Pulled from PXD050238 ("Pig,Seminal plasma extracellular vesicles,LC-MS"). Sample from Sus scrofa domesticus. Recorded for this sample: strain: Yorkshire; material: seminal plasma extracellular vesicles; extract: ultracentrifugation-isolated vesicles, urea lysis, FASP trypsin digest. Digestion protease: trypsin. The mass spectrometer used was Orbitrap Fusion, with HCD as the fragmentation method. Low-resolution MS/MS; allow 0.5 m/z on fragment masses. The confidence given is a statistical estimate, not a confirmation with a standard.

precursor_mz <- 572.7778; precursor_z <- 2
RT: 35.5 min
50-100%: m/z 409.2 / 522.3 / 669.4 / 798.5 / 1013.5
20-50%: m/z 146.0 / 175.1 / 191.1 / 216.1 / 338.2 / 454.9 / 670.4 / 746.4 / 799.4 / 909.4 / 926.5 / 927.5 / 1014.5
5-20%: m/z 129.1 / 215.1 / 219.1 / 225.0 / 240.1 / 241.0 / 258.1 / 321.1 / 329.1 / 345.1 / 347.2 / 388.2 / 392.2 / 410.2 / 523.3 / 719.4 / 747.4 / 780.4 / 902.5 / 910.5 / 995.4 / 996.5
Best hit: MSQEFLAYR, probability 0.99
Elemental formula: C51H77N13O15S
Theoretical neutral mass: 1143.5383 Da
Cleavages seen: 8 of 8
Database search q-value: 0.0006
Precursor neutral mass: 1143.541 Da
Matched peaks: 175.1 y1, 191.1 a2, 219.1 b2, 321.1 y2-17, 329.1 b3-18, 338.2 y2, 347.2 b3, 392.2 y3-17, 409.2 y3, 410.2 y3 isotope, 522.3 y4, 523.3 y4 isotope, 669.4 y5, 670.4 y5 isotope, 719.4 b6-17, 780.4 y6-18, 798.5 y6, 799.4 y6 isotope, 909.4 y7-17, 910.5 y7-17 isotope, 926.5 y7, 927.5 y7 isotope, 995.4 y8-18, 996.5 y8-17, 1013.5 y8, 1014.5 y8 isotope